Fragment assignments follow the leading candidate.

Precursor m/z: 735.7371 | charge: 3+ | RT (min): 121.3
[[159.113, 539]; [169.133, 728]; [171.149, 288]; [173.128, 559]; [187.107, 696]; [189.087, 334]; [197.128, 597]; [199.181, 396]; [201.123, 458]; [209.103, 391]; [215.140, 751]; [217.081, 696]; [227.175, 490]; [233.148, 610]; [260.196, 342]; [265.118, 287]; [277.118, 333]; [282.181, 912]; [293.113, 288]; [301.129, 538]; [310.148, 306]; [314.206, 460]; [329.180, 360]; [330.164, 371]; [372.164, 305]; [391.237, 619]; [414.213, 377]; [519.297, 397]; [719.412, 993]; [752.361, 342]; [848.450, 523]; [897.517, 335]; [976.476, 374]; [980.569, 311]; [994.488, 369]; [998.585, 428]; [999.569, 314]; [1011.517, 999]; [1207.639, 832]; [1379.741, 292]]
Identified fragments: 260.196 (y2+ +LK), 391.237 (y3+ +M), 519.297 (y4+ +Q), 719.412 (y6+ +SL), 848.450 (y7+ +E), 1011.517 (y8+ +Y), 1207.639 (y10+ +PV), 187.107 (b2+ +VS), 897.517 (b8+), 994.488 (y8-NH3+), 282.181 (b3-H2O+), 980.569 (b9-H2O+), 159.113 (a2+), 169.133 (int(PV-CO)), 173.128 (int(SL-CO)), 189.087 (int(ES-CO)), 197.128 (int(PV)), 199.181 (int(LL-CO)), 201.123 (int(SL)), 209.103 (int(HA)), 217.081 (int(ES)), 227.175 (int(LL)), 265.118 (int(YE-CO)), 293.113 (int(YE)), 301.129 (int(YH)), 314.206 (int(SLL)), 329.180 (int(SLQ)), 330.164 (int(ESL)), 372.164 (int(YHA)), 414.213 (int(LYH))
Suggested sequence: VSLLLYHATPVYESLQMLK
Assignment confidence: firm
Elemental formula: C103H165N23O28S; Precursor error: -0.9 ppm; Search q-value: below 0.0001; Observed mass: 2204.189 Da; Order not fixed by the main ion series: V1-S2, L3-A8, P10-V11, S14-L15, L18-K19

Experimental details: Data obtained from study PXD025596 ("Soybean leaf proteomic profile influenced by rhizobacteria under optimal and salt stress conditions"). Organism of origin: Glycine max. Sample details: material: leaf; setting: growth chamber, vermiculite; time: 28 days after planting. The digestion used trypsin. Recorded on Q Exactive HF.